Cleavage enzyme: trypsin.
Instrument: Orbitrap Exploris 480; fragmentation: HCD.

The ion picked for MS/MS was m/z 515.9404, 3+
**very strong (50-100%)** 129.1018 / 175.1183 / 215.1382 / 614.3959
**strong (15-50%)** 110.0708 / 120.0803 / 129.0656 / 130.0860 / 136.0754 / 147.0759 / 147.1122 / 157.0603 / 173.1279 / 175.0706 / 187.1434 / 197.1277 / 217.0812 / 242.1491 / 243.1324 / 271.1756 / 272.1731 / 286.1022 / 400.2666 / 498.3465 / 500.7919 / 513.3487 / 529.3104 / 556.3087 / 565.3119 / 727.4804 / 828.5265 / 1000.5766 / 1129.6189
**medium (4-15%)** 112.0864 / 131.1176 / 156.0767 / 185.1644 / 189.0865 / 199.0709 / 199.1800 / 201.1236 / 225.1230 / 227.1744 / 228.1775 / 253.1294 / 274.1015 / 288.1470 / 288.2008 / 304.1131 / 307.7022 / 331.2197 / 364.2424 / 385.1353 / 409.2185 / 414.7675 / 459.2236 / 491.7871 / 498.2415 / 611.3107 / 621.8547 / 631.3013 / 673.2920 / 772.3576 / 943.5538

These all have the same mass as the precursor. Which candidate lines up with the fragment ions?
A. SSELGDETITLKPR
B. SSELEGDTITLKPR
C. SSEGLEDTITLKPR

It is B, SSELEGDTITLKPR.

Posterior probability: 0.99
Fragment assignments:
175.1183: y1 +R
272.1731: y2 +P
400.2666: y3 +K
513.3487: y4 +L
614.3959: y5 +T
307.7022: y5^2
727.4804: y6 +I
364.2424: y6^2
828.5265: y7 +T
414.7675: y7^2
943.5538: y8 +D
1000.5766: y9 +G
500.7919: y9^2
1129.6189: y10 +E
565.3119: y10^2
621.8547: y11^2 +L
175.0706: b2 +SS
304.1131: b3 +E
491.7871: y9-H2O^2
556.3087: y10-H2O^2
157.0603: b2-H2O
286.1022: b3-H2O
147.0759: a2
187.1434: int. TI-CO
189.0865: int. SE-CO
197.1277: int. TI-H2O
199.0709: int. SE-H2O
215.1382: int. TI
217.0812: int. SE
225.1230: int. EL-H2O
243.1324: int. EL
274.1015: int. GDT
112.0864: imm(R-NH3)